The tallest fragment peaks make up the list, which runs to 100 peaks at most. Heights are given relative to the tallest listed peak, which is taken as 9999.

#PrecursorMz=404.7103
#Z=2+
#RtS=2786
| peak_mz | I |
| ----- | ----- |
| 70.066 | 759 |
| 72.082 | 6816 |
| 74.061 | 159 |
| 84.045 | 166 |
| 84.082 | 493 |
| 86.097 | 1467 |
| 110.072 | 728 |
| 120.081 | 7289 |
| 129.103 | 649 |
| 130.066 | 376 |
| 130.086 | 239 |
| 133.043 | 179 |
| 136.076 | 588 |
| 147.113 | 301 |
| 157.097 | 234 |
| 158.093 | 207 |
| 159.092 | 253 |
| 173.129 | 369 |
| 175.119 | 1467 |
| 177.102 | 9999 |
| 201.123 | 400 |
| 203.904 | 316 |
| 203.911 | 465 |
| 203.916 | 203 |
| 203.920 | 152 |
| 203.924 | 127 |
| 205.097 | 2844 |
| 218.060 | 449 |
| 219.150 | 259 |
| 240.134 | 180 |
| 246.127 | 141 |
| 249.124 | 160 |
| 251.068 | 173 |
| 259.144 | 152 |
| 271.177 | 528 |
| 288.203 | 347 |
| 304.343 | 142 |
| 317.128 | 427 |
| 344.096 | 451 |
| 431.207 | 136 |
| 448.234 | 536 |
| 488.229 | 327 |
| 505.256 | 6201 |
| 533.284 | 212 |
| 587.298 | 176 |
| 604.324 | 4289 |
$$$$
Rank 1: GFVGC[+57.0215]IR [high, 99%]
PTMs: carbamidomethylation on C5; Precursor error: -0.1 ppm; Intensity explained: 85%; Measured neutral mass: 807.406 Da; Residues whose order the peaks leave open: G1-F2
Annotation: 175.119 = y1 +R; 288.203 = y2 +I; 448.234 = y3 +C[+57.0215]; 505.256 = y4 +G; 604.324 = y5 +V; 205.097 = b2 +GF; 158.093 = y1-NH3; 271.177 = y2-NH3; 431.207 = y3-NH3; 488.229 = y4-NH3; 587.298 = y5-NH3; 177.102 = a2; 129.103 = internal VG-CO; 157.097 = internal VG; 218.060 = internal GC[+57.0215]; 317.128 = internal VGC[+57.0215]; 72.082 = imm V; 86.097 = imm L/I; 120.081 = imm F; 133.043 = imm C(cam)

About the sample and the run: The proteins were cleaved with trypsin. The peptides were measured on Q Exactive.